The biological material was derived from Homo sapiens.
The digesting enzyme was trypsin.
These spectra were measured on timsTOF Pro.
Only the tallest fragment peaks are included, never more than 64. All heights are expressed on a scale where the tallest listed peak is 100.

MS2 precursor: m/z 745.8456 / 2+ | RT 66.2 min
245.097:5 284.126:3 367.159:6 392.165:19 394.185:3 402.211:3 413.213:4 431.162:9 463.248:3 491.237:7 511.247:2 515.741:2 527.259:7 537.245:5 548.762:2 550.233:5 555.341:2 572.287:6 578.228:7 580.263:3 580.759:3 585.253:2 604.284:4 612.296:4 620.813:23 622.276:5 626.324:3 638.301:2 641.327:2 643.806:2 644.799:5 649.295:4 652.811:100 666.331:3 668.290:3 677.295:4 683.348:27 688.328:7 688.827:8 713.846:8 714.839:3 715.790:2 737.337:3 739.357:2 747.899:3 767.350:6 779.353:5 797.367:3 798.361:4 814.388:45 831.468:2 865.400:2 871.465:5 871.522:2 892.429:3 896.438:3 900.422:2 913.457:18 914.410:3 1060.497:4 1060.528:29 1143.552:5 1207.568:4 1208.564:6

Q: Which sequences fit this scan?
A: DAPM(+15.99)FVMGVNHEK (secure, 99%)

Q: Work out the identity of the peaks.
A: y3 (413.213), y4 (527.259), y5 (626.324), y6 (683.348), y7 (814.388), y8 (913.457), y9 (1060.528), y10 (1207.568), y10^2 (604.284), y11^2 (652.811), y12^2 (688.328), b3 (284.126), b4 (431.162), b5 (578.228), b6 (677.295), y6-NH3 (666.331), y7-NH3 (797.367), y8-NH3 (896.438), y10-CH4SO^2 (572.287), y11-CH4SO^2 (620.813), y11-H2O^2 (643.806), b4-CH4SO (367.159), a5 (550.233), parent-CH4SO^2 (713.846), parent-NH3^2 (737.337), internal-PM(+15.99) (245.097), internal-PM(+15.99)F (392.165), internal-PM(+15.99)FVM (622.276), y12^2+i (688.827)